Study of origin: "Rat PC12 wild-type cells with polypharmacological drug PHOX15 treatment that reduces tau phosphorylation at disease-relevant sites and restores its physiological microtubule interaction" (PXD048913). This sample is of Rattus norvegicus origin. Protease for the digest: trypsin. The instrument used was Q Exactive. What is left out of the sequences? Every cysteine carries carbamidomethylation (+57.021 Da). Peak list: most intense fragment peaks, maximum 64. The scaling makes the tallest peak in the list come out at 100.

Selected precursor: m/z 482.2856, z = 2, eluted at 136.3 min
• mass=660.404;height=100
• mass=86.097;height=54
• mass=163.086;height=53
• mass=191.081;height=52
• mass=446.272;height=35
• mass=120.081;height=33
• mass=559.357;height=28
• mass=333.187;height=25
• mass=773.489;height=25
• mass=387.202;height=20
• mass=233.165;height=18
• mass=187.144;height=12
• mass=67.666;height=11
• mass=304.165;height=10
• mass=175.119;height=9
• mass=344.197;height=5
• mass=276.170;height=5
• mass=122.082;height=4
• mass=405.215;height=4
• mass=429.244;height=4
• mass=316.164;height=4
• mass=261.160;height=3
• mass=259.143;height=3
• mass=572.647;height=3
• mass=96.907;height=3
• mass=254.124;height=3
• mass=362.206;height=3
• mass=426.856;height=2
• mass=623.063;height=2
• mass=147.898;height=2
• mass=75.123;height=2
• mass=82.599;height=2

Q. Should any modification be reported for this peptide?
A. Yes, it has carbamylation on the N-terminus.

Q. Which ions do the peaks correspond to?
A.
86.097	imm L/I
120.081	imm F
163.086	a1
175.119	y1
191.081	b1
259.143	y2-NH3
276.170	y2
304.165	b2
316.164	y3-NH3
333.187	y3
387.202	b3-H2O
405.215	b3
429.244	y4-NH3
446.272	y4
559.357	y5
660.404	y6
773.489	y7

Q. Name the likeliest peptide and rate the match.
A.
1. (carb)-FITILGTR	0.90

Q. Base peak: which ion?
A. m/z 660.404 is identified as y6, representing the last 6 residues (TILGTR), charge 1+.